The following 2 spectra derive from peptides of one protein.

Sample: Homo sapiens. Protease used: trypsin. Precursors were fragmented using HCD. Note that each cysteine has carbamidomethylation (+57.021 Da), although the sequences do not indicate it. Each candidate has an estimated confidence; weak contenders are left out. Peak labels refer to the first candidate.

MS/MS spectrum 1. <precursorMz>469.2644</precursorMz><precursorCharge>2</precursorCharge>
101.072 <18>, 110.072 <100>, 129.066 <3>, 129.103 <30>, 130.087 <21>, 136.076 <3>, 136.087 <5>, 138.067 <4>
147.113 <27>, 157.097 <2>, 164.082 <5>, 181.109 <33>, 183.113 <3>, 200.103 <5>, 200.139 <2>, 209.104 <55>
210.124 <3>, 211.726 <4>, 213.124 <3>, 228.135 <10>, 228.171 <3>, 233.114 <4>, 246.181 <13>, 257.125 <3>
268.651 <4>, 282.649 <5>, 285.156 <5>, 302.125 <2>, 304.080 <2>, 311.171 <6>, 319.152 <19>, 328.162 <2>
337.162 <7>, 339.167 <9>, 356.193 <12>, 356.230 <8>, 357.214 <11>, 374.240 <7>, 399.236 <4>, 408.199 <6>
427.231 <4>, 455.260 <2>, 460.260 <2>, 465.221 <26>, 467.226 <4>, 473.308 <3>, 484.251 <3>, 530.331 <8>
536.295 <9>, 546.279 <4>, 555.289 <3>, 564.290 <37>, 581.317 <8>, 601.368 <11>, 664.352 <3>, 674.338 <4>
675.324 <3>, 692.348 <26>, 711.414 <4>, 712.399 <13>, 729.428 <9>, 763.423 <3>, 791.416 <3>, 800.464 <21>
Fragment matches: 147.11 y1 | 246.18 y2 | 374.24 y3 | 473.31 y4 | 530.33 y5 | 601.37 y6 | 729.43 y7 | 800.46 y8 | 209.10 b2 | 337.16 b3 | 408.20 b4 | 465.22 b5 | 233.11 b5++ | 564.29 b6 | 282.65 b6++ | 692.35 b7 | 791.42 b8 | 129.10 y1-H2O | 130.09 y1-NH3 | 228.17 y2-H2O | 356.23 y3-H2O | 357.21 y3-NH3 | 712.40 y7-NH3 | 319.15 b3-H2O | 546.28 b6-H2O | 674.34 b7-H2O | 675.32 b7-NH3 | 181.11 a2 | 536.30 a6 | 664.35 a7 | 763.42 a8 | 460.26 precursor-H2O++ | 129.07 int. AG | 157.10 int. GV | 200.10 int. AQ | 200.14 int. VQ-CO | 228.14 int. VQ | 257.13 int. QAG | 285.16 int. GVQ | 328.16 int. AQAG | 356.19 int. QAGV | 101.07 imm. Q | 110.07 imm. H
Sequence: HAQAGVQVK - 99%

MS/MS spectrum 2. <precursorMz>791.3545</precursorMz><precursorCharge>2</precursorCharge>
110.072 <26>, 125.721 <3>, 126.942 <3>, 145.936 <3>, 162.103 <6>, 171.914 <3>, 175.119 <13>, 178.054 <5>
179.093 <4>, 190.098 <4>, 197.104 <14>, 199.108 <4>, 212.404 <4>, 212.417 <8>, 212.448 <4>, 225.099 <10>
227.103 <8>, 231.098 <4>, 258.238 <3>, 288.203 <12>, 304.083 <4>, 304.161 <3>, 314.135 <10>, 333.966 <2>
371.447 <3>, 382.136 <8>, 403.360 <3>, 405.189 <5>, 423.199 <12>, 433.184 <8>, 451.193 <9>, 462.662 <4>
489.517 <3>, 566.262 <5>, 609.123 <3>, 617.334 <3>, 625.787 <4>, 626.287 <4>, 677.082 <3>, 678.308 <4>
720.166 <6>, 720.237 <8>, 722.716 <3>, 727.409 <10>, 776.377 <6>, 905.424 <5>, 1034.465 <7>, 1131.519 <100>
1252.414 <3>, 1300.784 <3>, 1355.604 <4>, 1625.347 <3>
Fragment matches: 175.12 y1 | 288.20 y2 | 776.38 y6 | 905.42 y7 | 1034.47 y8 | 1131.52 y9 | 566.26 y9++ | 1355.60 y11 | 678.31 y11++ | 227.10 b2 | 314.14 b3 | 451.19 b4 | 625.79 y10-H2O++ | 433.18 b4-H2O | 199.11 a2 | 423.20 a4 | 197.10 int. SH-CO | 225.10 int. SH | 231.10 int. ET | 110.07 imm. H | 626.29 y10-H2O++ M+1
Sequence: PESHPEETEEELR - 99%

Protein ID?
Histone deacetylase 4 (HDAC4, P56524).

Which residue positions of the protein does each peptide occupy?
PESHPEETEEELR (518-530), HAQAGVQVK (551-559).

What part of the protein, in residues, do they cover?
They cover 2% of the protein, 22 of its 1084 residues.